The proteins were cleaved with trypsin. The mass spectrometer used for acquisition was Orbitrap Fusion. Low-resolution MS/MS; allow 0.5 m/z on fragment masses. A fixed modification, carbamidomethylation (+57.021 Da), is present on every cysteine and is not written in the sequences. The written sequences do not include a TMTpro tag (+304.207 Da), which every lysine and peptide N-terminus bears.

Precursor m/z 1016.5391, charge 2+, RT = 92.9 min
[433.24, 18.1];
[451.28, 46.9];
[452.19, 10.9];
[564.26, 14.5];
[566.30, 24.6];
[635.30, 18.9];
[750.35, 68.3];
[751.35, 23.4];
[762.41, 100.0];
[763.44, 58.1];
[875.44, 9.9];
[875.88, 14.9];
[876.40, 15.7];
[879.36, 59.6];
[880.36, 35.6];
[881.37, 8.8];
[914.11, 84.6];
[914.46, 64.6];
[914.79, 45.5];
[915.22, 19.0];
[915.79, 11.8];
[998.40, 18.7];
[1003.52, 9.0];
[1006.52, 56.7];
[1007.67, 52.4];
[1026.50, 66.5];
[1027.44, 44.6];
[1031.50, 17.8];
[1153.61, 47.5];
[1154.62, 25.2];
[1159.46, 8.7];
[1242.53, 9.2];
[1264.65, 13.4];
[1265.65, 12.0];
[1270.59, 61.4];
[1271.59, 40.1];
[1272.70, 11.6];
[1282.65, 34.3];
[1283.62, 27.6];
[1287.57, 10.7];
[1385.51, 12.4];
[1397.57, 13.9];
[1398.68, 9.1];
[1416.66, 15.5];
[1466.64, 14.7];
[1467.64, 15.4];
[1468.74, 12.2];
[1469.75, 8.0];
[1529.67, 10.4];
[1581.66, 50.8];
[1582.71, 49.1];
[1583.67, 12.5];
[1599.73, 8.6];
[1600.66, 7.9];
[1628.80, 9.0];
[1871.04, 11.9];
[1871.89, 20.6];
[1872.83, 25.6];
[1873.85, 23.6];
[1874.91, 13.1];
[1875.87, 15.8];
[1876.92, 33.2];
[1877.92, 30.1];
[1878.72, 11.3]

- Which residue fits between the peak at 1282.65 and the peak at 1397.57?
  The spacing of 114.92 matches aspartate (D), whose residue mass is 115.03.

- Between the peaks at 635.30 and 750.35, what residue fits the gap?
  The observed gap, 115.05, agrees with the residue mass of aspartate (D), 115.03.

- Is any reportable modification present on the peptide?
  No modification to report.

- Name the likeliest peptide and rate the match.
  1. QMADEFPFPVDK | near certain, 99%

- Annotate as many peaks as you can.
  451.28 (y1), 566.30 (y2), 762.41 (y4), 1006.52 (y6), 1153.61 (y7), 1282.65 (y8), 1397.57 (y9), 1468.74 (y10), 1599.73 (y11), 433.24 (b1), 564.26 (b2), 635.30 (b3), 750.35 (b4), 879.36 (b5), 1026.50 (b6), 1270.59 (b8), 1466.64 (b10), 1581.66 (b11), 1264.65 (y8-H2O), 998.40 (a6), 1242.53 (a8), 452.19 (y1 isotope), 751.35 (b4 isotope), 763.44 (y4 isotope), 880.36 (b5 isotope), 1027.44 (b6 isotope), 1154.62 (y7 isotope), 1271.59 (b8 isotope), 1283.62 (y8 isotope), 1398.68 (y9 isotope), 1467.64 (b10 isotope), 1469.75 (y10 isotope), 1582.71 (b11 isotope), 1600.66 (y11 isotope)

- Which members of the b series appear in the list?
  b1, b2, b3, b4, b5, b6, b8, b10 and b11.